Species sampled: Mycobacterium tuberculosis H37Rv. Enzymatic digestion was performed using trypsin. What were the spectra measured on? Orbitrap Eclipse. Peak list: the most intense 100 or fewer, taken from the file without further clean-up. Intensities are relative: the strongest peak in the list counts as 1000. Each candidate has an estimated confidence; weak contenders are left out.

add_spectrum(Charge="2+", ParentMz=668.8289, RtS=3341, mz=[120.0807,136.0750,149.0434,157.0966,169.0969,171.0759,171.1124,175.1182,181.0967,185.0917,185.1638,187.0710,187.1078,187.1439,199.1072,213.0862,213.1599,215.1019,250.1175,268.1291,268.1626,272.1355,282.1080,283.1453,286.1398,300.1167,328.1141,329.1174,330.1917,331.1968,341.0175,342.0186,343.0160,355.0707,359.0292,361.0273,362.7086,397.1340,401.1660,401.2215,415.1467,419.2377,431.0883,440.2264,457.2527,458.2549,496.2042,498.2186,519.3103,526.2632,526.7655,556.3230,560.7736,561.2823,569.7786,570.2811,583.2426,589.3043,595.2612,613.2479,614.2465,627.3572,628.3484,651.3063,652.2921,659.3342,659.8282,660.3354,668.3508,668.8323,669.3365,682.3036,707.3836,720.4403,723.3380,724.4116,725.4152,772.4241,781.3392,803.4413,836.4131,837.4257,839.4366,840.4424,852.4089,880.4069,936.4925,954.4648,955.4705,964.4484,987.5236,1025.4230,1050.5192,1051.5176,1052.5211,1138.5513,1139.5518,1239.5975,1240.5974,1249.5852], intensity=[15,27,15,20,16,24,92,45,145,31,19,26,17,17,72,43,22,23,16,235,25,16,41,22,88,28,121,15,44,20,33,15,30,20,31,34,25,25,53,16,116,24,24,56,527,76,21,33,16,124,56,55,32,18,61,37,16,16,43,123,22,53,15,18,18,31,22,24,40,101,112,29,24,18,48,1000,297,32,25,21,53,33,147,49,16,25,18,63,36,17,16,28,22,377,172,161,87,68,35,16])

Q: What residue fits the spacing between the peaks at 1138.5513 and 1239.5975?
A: Between the peaks lies a gap of 101.0462, matching threonine (T), for which the residue mass is 101.0477.

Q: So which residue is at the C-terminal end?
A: R, that is, arginine.

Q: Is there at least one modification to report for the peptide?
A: No, there is none to report.

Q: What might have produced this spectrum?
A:
- PTSPDDPAVPANR 0.99

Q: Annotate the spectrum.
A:
157.0966,SP-CO internal
169.0969,PA internal
171.1124,a2
175.1182,y1
181.0967,b2-H2O
185.0917,SP internal
199.1072,b2
213.0862,PD internal
268.1291,b3-H2O
272.1355,y2-NH3
282.1080,SPD-H2O internal
286.1398,b3
300.1167,SPD internal
328.1141,PDD internal
329.1174,PDD internal isotope
362.7086,y7²⁺
415.1467,SPDD internal
440.2264,y4-NH3
457.2527,y4
458.2549,y4 isotope
496.2042,PDDPA internal
498.2186,b5
526.2632,y10²⁺
526.7655,y10²⁺ isotope
556.3230,y5
560.7736,y11-H2O²⁺
569.7786,y11²⁺
570.2811,y11²⁺ isotope
613.2479,b6
614.2465,b6 isotope
627.3572,y6
668.8323,precursor²⁺
669.3365,precursor²⁺ isotope
707.3836,y7-NH3
724.4116,y7
725.4152,y7 isotope
781.3392,b8
839.4366,y8
840.4424,y8 isotope
852.4089,a9
880.4069,b9
954.4648,y9
955.4705,y9 isotope
1051.5176,y10
1052.5211,y10 isotope
1138.5513,y11
1139.5518,y11 isotope
1239.5975,y12
1240.5974,y12 isotope
Further peaks fit a co-eluting peptide: ADVDVLAM(+15.99)QETK, 2+, precursor 668.33. Ions: b2 187.0710, b4 401.1660, y6 723.3380, y7 836.4131, y9 1050.5192